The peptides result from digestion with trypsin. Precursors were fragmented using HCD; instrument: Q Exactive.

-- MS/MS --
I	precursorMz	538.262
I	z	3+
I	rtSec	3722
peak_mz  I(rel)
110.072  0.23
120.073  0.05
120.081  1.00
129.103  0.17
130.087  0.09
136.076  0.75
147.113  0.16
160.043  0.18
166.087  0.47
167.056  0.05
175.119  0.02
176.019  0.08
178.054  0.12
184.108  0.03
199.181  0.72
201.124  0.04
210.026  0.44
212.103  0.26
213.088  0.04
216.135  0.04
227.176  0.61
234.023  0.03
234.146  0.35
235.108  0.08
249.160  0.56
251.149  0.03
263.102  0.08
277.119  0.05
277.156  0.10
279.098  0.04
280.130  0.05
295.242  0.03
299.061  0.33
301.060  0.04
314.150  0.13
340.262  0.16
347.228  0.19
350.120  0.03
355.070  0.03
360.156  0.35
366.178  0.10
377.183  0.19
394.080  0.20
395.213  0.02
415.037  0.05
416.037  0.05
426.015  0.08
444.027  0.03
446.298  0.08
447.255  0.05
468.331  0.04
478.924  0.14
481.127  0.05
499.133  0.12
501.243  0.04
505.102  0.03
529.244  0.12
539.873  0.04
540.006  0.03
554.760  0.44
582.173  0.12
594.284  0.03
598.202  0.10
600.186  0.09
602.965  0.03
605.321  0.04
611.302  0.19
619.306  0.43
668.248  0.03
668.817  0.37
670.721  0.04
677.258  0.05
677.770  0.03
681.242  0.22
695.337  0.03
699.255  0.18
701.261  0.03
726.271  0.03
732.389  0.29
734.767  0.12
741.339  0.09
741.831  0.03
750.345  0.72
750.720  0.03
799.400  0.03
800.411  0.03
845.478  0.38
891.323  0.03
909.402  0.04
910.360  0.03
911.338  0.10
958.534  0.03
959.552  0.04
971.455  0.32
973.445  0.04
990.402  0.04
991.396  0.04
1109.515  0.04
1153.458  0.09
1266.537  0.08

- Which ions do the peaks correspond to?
  147.113 [y1], 234.146 [y2], 347.228 [y3], 446.298 [y4], 799.400 [y7], 971.455 [y9], 554.760 [y10^2], 611.302 [y11^2], 668.817 [y12^2], 750.345 [y13^2], 277.156 [b2], 1266.537 [b11], 129.103 [y1-H2O], 130.087 [y1-NH3], 216.135 [y2-H2O], 741.339 [y13-H2O^2], 741.831 [y13-NH3^2], 249.160 [a2], 366.178 [internal DLH], 529.244 [internal YDLH], 110.072 [imm. H], 136.076 [imm. Y]

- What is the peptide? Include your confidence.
  1) LYDLHGDCSYVLSK | confident